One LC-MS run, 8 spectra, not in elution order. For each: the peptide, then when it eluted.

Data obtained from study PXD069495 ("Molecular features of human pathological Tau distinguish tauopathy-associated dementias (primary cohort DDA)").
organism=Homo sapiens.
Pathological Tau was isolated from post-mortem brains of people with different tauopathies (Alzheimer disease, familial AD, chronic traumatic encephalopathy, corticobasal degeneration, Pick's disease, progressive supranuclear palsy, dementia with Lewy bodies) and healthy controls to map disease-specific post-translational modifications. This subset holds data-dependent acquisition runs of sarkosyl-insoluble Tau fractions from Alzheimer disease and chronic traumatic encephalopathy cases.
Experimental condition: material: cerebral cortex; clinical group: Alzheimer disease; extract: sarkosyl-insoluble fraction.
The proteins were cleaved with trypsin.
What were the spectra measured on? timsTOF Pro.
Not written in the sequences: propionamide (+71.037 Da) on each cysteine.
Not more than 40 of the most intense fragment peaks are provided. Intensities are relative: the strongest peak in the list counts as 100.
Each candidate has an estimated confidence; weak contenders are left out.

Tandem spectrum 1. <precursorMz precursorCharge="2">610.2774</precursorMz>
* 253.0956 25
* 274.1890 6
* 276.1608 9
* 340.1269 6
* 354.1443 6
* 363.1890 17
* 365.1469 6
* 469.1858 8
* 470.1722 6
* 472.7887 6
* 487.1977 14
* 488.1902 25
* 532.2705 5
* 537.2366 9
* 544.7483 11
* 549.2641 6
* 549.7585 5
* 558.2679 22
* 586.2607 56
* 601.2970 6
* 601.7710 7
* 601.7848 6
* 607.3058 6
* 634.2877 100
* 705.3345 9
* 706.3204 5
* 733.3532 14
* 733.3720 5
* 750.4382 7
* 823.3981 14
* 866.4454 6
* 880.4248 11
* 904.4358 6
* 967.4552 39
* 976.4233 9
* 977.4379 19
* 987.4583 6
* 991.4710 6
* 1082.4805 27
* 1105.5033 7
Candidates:
1. HDSFVPCSEK (99%)
Fragment assignments:
- 253.0956: b_2
- 276.1608: y_2
- 340.1269: b_3
- 363.1890: y_3
- 469.1858: b_4-18
- 487.1977: b_4
- 537.2366: y_4
- 558.2679: a_5
- 586.2607: b_5
- 601.7710: p-17^2+
- 634.2877: y_5
- 733.3532: y_6
- 880.4248: y_7
- 967.4552: y_8
- 1082.4805: y_9
tR = 19.9 min

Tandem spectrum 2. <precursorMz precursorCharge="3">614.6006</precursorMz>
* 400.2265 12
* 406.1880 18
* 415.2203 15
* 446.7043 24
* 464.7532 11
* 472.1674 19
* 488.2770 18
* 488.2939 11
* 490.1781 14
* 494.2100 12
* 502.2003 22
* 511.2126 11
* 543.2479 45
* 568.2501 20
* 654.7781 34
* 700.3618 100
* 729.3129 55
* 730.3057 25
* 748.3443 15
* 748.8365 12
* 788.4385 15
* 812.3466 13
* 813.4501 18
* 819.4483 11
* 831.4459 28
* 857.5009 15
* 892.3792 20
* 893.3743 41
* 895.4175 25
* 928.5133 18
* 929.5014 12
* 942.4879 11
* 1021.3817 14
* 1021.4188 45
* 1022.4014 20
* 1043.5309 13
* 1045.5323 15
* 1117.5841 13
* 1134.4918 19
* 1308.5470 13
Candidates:
1. FAEWCLEYGEHGCR (99%)
Fragment assignments:
- 406.1880: y_3
- 472.1674: int(EWC-18)
- 490.1781: int(EWC)
- 511.2126: y_8^2+
- 543.2479: y_4
- 654.7781: y_10^2+
- 729.3129: y_6
- 812.3466: y_12^2+
- 892.3792: y_7
- 1021.4188: y_8
- 1308.5470: y_10
tR = 53.2 min

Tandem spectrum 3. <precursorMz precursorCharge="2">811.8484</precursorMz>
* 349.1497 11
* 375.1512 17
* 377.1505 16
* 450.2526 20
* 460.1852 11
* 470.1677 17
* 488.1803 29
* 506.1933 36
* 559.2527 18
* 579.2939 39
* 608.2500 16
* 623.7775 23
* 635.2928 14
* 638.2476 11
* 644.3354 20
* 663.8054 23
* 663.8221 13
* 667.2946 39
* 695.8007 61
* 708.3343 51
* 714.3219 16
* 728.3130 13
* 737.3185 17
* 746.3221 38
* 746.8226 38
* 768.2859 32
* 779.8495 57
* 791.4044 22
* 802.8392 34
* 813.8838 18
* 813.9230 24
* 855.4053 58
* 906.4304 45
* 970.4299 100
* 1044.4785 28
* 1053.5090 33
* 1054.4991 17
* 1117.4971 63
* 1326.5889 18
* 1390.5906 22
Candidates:
1. MTGSEFDFEEM[Oxidation]KR (99%)
Fragment assignments:
- 375.1512: int(TGSE)
- 377.1505: b_4
- 450.2526: y_3
- 488.1803: b_5-18
- 506.1933: b_5
- 559.2527: y_8^2+
- 579.2939: y_4
- 623.7775: y_9^2+
- 635.2928: y_10-64^2+
- 644.3354: y_5-64
- 663.8054: y_11-64^2+
- 667.2946: y_10^2+
- 695.8007: y_11^2+
- 708.3343: y_5
- 714.3219: y_12-64^2+
- 737.3185: y_12-18^2+
- 746.3221: y_12^2+
- 746.8226: y_12^2+ isotope
- 768.2859: b_7
- 779.8495: p-64^2+
- 791.4044: y_6-64
- 802.8392: p-18^2+
- 855.4053: y_6
- 906.4304: y_7-64
- 970.4299: y_7
- 1117.4971: y_8
- 1326.5889: y_11-64
- 1390.5906: y_11
tR = 38.8 min

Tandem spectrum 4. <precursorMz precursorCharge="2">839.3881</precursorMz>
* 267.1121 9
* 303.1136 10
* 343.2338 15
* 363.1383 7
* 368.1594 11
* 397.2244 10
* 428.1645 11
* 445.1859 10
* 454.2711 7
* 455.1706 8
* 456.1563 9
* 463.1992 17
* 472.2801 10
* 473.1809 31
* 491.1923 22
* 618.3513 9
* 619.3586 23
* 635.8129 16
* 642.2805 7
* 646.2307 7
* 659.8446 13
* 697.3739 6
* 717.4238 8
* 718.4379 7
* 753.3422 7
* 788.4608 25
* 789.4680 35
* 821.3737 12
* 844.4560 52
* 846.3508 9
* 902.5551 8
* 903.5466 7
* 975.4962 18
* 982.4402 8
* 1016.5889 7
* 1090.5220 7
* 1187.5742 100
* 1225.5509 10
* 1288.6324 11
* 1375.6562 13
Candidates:
1. GACSTPDMPQFEPVK (99%)
Fragment assignments:
- 303.1136: b_3
- 343.2338: y_3
- 463.1992: a_5
- 472.2801: y_4
- 473.1809: b_5-18
- 491.1923: b_5
- 635.8129: y_11-18^2+
- 844.4560: y_7
- 975.4962: y_8
- 1090.5220: y_9
- 1187.5742: y_10
- 1288.6324: y_11
- 1375.6562: y_12
tR = 56.0 min

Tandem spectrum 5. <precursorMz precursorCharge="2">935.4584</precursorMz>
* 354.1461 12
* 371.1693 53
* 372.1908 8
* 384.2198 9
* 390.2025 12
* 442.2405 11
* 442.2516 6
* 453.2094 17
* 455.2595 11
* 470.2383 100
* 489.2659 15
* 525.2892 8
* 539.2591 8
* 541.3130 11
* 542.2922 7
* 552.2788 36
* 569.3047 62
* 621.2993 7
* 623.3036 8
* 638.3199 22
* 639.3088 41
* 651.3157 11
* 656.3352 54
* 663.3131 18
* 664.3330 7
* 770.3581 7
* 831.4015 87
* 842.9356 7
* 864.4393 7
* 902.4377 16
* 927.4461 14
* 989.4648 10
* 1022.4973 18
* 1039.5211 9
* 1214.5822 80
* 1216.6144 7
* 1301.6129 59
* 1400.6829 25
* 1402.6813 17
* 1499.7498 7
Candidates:
1. NAGQVVSPQSAPACVENK (99%)
Fragment assignments:
- 371.1693: b_4
- 372.1908: y_3-18
- 390.2025: y_3
- 442.2405: a_5
- 453.2094: b_5-17
- 470.2383: b_5
- 489.2659: y_4
- 541.3130: a_6
- 552.2788: b_6-17
- 569.3047: b_6
- 638.3199: b_7-18
- 639.3088: b_7-17
- 651.3157: y_12^2+
- 656.3352: b_7
- 663.3131: y_5
- 831.4015: y_7
- 902.4377: y_8
- 989.4648: y_9
- 1022.4973: b_11-17
- 1039.5211: b_11
- 1214.5822: y_11
- 1301.6129: y_12
- 1400.6829: y_13
- 1499.7498: y_14
tR = 35.4 min

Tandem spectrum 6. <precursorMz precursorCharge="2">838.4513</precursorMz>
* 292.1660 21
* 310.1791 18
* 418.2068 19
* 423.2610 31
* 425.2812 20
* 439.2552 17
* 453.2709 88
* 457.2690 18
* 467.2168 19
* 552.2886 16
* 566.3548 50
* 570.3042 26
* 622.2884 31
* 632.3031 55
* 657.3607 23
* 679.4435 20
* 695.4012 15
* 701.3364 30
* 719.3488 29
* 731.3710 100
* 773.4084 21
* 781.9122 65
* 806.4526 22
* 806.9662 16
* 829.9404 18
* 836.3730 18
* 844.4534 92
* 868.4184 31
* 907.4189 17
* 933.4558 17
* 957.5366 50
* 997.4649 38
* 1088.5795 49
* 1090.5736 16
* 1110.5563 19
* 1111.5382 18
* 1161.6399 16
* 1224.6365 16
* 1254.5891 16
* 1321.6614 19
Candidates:
1. ELITMMLLVDVDQR (99%)
Fragment assignments:
- 418.2068: y_3
- 439.2552: b_4-18
- 457.2690: b_4
- 570.3042: b_5-18
- 632.3031: y_5
- 701.3364: b_6-18
- 719.3488: b_6
- 731.3710: y_6
- 829.9404: p-17^2+
- 844.4534: y_7
- 957.5366: y_8
- 1088.5795: y_9
tR = 98.8 min

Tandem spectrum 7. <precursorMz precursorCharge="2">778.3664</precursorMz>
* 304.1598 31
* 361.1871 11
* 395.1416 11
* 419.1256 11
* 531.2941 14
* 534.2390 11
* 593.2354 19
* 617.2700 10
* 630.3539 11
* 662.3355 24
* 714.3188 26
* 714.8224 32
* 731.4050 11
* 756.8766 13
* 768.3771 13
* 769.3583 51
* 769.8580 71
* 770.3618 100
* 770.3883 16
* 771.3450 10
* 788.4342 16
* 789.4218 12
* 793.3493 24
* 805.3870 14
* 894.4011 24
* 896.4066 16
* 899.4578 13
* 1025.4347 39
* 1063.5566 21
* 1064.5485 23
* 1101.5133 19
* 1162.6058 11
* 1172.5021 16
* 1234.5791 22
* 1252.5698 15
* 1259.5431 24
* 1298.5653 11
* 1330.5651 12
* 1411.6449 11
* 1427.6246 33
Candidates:
1. KPASFMTSICDER (99%)
Fragment assignments:
- 304.1598: y_2
- 419.1256: int(CDE)
- 531.2941: b_5
- 534.2390: int(PASFM)
- 593.2354: y_4
- 662.3355: b_6
- 714.3188: y_12^2+
- 714.8224: y_12^2+ isotope
- 769.3583: p-18^2+
- 769.8580: p-17^2+
- 770.3618: p-17^2+ isotope
- 793.3493: y_6
- 894.4011: y_7
- 1025.4347: y_8
- 1172.5021: y_9
- 1234.5791: b_11-18
- 1252.5698: b_11
- 1259.5431: y_10
- 1330.5651: y_11
- 1427.6246: y_12
tR = 40.7 min

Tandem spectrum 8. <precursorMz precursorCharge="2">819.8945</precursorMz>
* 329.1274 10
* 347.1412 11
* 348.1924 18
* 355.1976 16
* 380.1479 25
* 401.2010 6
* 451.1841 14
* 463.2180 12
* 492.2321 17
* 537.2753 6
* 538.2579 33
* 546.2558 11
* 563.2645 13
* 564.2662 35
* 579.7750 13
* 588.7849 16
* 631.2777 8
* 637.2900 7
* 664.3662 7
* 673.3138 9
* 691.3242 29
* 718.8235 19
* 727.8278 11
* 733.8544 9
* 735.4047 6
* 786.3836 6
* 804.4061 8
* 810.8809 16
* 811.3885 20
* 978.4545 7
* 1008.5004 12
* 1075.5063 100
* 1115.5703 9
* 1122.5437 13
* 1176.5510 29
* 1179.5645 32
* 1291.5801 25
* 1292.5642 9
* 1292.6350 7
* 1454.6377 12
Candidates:
1. AIYDTPCIQAESEK (99%)
Fragment assignments:
- 348.1924: b_3
- 463.2180: b_4
- 492.2321: y_4
- 538.2579: y_9^2+
- 546.2558: b_5-18
- 563.2645: y_5
- 564.2662: b_5
- 579.7750: y_10-18^2+
- 588.7849: y_10^2+
- 637.2900: y_11-18^2+
- 673.3138: y_6-18
- 691.3242: y_6
- 718.8235: y_12-18^2+
- 727.8278: y_12^2+
- 786.3836: y_7-18
- 804.4061: y_7
- 810.8809: p-18^2+
- 811.3885: p-18^2+ isotope
- 978.4545: y_8
- 1075.5063: y_9
- 1176.5510: y_10
- 1291.5801: y_11
- 1454.6377: y_12
tR = 46.7 min